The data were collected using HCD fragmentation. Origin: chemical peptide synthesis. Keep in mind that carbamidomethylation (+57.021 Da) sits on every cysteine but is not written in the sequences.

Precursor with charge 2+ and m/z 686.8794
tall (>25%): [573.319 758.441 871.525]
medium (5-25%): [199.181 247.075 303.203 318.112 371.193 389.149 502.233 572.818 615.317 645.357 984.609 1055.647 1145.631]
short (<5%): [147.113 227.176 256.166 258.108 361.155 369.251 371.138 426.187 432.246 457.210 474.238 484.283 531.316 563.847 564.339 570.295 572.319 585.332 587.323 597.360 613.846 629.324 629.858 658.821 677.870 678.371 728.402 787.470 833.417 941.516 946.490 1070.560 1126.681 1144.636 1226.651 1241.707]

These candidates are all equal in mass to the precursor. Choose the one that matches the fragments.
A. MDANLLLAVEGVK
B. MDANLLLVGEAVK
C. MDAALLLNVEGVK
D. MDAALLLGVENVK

C, peptide MDAALLLNVEGVK.

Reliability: 99%
Identified fragments:
y1: 147.113
y3: 303.203
y4: 432.246
y5: 531.316
y6: 645.357
y7: 758.441
y8: 871.525
y9: 984.609
y10: 1055.647
y11: 1126.681
y11 2+: 563.847
y12: 1241.707
b2: 247.075
b3: 318.112
b4: 389.149
b5: 502.233
b6: 615.317
b7: 728.402
b9: 941.516
b10: 1070.560
b12: 1226.651
b4-H2O: 371.138
a4: 361.155
a5: 474.238
a6: 587.323
precursor-H2O 2+: 677.870
precursor-NH3 2+: 678.371
int LL-CO: 199.181
int LL: 227.176
int AAL: 256.166
int DAA: 258.108
int AALL: 369.251
int DAAL: 371.193